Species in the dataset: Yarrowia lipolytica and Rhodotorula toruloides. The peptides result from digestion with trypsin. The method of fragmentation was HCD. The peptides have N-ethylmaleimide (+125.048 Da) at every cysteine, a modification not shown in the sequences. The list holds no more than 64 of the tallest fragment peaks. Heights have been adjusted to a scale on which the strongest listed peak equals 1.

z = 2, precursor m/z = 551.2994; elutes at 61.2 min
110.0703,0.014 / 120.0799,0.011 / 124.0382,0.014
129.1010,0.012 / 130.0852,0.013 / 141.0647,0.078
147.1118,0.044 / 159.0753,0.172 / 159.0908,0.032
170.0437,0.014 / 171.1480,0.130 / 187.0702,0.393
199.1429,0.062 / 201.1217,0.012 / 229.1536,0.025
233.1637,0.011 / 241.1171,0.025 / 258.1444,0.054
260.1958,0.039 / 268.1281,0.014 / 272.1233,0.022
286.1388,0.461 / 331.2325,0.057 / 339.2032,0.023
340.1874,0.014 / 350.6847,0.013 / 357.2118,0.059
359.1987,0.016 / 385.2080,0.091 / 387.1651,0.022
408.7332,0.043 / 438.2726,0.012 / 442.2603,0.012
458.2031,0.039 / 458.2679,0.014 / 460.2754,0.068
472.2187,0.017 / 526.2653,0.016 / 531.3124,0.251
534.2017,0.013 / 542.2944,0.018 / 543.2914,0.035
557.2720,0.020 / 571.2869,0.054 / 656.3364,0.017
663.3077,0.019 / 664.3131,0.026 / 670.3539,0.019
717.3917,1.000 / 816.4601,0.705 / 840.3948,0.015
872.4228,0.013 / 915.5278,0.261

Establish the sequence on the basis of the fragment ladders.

At charge 2+, a precursor m/z of 551.2994 gives a neutral mass of 1100.584 Da.

y series from the C-terminal end, starting value H2O + H+ (19.018):
y1 147.1118: +128.0940 = K
y2 260.1958: +113.0840 = L/I
y3 331.2325: +71.0367 = A
y4 460.2754: +129.0429 = E
y5 531.3124: +71.0370 = A
y6 717.3917: +186.0793 = W
y7 816.4601: +99.0684 = V
y8 915.5278: +99.0677 = V
Beyond the last y ion, up to the whole peptide (MH+): 186.06 = a gap (could be W, or A + D, or E + G, in either order)

Take a proton (1.007) as the start and read the b series from the N-terminus:
b ion 187.0702: +186.0629 = a gap (could be W, or A + D, or E + G, in either order)
b ion 286.1388: +99.0686 = V
b ion 385.2080: +99.0692 = V
b ion 571.2869: +186.0789 = W

What the steps support is <186.0629>VVWAEALK; they leave the rest open. L stands for leucine or isoleucine, which have the same mass.

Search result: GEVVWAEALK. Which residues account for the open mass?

The gap of 186.0629 is GE, calculated 186.064.
Calculated mass 1100.587 Da; observed 1100.584 Da.

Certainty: almost certain
Fragment annotation:
y1	147.1118
y2	260.1958
y3	331.2325
y4	460.2754
y5	531.3124
y6	717.3917
y6++	359.1987
y7	816.4601
y7++	408.7332
y8	915.5278
y8++	458.2679
b2	187.0702
b3	286.1388
b4	385.2080
b5	571.2869
y1-H2O	129.1010
y1-NH3	130.0852
y4-H2O	442.2603
y6-NH3++	350.6847
b3-H2O	268.1281
a2	159.0753
a3	258.1444
a4	357.2118
a5	543.2914
precursor-H2O++	542.2944
internal VV-CO	171.1480
internal VV	199.1429
internal AEA	272.1233
internal WAE	387.1651
internal WAEA	458.2031
Imm-W	159.0908